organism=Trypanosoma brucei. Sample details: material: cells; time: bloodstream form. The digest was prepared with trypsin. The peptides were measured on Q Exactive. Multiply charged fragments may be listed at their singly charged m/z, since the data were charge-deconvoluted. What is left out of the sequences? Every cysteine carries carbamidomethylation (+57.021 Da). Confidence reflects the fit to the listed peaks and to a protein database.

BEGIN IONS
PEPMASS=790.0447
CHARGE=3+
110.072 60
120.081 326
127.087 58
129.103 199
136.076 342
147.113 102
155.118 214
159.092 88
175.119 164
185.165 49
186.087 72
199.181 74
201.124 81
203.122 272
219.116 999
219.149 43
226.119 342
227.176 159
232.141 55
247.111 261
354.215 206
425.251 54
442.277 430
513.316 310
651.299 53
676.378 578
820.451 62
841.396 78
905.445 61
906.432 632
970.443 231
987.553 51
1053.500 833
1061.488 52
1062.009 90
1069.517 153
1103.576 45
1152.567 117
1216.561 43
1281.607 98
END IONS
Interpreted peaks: y1 = 175.119 | y2 = 232.141 | y4 = 442.277 | y5 = 513.316 | y6 = 676.378 | y8 = 906.432 | y9 = 1053.500 | y10 = 1152.567 | y11 = 1281.607 | b2 = 247.111 | b10 = 1216.561 | y4-17 = 425.251 | a2 = 219.116 | int(PQ) = 226.119 | int(PQK) = 354.215 | imm. F = 120.081 | imm. Y = 136.076
Putative peptide: M[Oxidation]VPQKPMCVEVFN[Deamidated]DYAPLGR - 0.80 / MVPQKPM[Oxidation]CVEVFN[Deamidated]DYAPLGR - 0.15